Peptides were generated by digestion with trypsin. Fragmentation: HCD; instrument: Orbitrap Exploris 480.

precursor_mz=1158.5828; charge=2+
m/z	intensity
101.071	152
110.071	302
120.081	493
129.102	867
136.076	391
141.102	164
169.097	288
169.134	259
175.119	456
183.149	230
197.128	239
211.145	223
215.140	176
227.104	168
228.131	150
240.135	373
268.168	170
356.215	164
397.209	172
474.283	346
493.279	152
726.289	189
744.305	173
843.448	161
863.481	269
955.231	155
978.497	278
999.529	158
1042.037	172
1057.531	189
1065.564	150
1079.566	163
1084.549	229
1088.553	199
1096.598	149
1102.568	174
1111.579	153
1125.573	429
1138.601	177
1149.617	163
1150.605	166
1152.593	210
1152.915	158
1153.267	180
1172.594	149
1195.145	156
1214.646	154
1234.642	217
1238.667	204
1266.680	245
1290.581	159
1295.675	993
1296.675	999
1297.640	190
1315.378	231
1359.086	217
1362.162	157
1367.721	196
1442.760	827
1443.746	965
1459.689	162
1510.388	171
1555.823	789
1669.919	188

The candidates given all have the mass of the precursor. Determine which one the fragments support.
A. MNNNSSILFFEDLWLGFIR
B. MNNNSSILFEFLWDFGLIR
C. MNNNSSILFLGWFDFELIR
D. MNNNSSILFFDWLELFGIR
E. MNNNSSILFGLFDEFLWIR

E - MNNNSSILFGLFDEFLWIR. The b and y ions that match come to 4 for A, 4 for B, 5 for C, 4 for D and 9 for E.

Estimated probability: 0.99
Marked peaks: y1 = 175.119, y3 = 474.283, y6 = 863.481, y7 = 978.497, y8 = 1125.573, y9 = 1238.667, y10 = 1295.675, y11 = 1442.760, y12 = 1555.823, y18-NH3^2+ = 1084.549, b7-NH3 = 744.305, immonium F = 120.081, y10 iso1 = 1296.675